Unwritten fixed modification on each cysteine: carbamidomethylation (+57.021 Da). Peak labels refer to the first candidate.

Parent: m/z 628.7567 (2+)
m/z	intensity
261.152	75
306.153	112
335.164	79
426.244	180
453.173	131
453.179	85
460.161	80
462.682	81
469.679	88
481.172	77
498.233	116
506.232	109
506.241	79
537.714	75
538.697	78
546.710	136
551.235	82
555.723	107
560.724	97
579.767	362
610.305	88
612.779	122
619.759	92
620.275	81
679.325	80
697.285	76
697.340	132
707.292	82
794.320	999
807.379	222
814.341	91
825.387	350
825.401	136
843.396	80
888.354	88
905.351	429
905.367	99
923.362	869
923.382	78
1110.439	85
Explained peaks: y4 (426.244), y6 (707.292), y7 (794.320), y8 (923.362), y8-H3PO4 (825.387), y8-H2O (905.351), y8-H2O++ (453.179), y9-H3PO4++ (506.232), b9-H2O++ (546.710), parent-H3PO4++ (579.767), parent-H2O++ (619.759)
Suggested sequence: FWESNS[+79.9663]AAHK
How sure: very high
Modified residues: phosphorylation on S6
Calculated monoisotopic mass: 1255.5023 Da
Matched intensity: 57%
Cleavages seen: 4 of 9
From protein: RRP12-like protein (RRP12, Q5JTH9)
Location: 113-122
Taxon: Homo sapiens
Precursor neutral mass: 1255.499 Da

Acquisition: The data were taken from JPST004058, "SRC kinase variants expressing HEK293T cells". Sample organism: Homo sapiens. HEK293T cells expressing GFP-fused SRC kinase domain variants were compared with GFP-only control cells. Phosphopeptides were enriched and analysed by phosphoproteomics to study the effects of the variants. Lysate digested with EasyPep Mini kit; phosphopeptides enriched with High-Select TiO2 kit; LC-MS/MS. Recorded for this sample: strain: HEK293T; material: cell lysate; extract: TiO2 phosphopeptide enrichment. The digestion used trypsin.